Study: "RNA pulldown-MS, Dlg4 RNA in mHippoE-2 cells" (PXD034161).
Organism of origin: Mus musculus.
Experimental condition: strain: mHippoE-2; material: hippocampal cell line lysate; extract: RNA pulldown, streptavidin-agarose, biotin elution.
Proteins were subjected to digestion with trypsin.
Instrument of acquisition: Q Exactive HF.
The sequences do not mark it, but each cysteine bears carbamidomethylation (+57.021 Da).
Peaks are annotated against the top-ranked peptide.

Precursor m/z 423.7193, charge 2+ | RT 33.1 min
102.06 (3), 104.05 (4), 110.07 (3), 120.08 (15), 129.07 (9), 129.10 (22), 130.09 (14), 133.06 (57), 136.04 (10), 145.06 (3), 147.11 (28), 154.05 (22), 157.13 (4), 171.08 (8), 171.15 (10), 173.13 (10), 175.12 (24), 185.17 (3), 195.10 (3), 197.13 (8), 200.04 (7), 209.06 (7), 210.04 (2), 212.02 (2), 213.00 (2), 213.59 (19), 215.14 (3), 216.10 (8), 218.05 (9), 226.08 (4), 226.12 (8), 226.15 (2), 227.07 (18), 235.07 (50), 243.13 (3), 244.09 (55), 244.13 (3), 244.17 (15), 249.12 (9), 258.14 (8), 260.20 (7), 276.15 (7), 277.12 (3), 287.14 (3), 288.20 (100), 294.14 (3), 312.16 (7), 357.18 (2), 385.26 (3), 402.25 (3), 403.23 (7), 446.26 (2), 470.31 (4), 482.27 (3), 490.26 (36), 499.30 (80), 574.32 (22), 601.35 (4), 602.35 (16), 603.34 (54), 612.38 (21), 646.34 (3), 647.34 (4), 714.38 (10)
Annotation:
ion	m/z
y1+	175.12
y2+	288.20
y3+	403.23
y4+	490.26
y5+	603.34
b2+	244.09
b3+	357.18
y6-NH3+	714.38
b2-H2O+	226.08
b2-NH3+	227.07
a2+	216.10
Proposed peptides: {"DQISDIR": 0.98}
Modifications: none
Cleavages seen: 5 of 6
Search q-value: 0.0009
From protein: Protein CIP2A (Cip2a, Q8BWY9)
Organism: Mus musculus
Precursor neutral mass: 845.424 Da
Order not shown by the fragments: D1-Q2